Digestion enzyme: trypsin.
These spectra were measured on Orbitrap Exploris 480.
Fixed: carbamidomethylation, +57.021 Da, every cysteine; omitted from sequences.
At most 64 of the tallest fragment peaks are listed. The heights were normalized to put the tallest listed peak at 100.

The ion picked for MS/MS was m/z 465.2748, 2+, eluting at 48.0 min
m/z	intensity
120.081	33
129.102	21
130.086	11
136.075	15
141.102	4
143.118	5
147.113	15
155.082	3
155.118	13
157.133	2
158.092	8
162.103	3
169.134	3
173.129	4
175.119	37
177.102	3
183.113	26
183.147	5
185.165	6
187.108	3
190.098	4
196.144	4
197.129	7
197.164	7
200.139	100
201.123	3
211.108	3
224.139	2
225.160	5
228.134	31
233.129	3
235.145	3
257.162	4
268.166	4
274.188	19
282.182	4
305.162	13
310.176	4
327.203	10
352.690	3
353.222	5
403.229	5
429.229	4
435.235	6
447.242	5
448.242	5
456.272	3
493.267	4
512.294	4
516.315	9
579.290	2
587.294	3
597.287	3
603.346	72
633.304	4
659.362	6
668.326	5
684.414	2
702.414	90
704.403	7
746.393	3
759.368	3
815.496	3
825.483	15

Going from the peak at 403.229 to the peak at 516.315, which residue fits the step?
Gap 113.086: leucine or isoleucine (L/I), residue mass 113.084.

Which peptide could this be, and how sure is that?
NLVSLEVR (confidence 99%)

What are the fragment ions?
158.09 is y1-NH3, 173.13 is int SL-CO, 175.12 is y1, 183.11 is int SL-H2O, 187.11 is int VS, 200.14 is a2, 201.12 is int SL, 211.11 is b2-NH3, 228.13 is b2, 257.16 is y2-NH3, 274.19 is y2, 310.18 is b3-NH3, 327.20 is b3, 403.23 is y3, 456.27 is prec-H2O^2+, 516.32 is y4, 603.35 is y5, 702.41 is y6, 815.50 is y7

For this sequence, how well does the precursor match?
Error in ppm: +0.9 (calculated m/z 465.2744).

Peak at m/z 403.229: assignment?
You are looking at y3 at m/z 403.229, which corresponds to the last 3 residues (EVR), charge 1+.

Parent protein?
Immunoglobulin heavy variable 1-4 (A0A8P4G9R3), residues 79 to 86 (not unique: other genes encoding it, 1).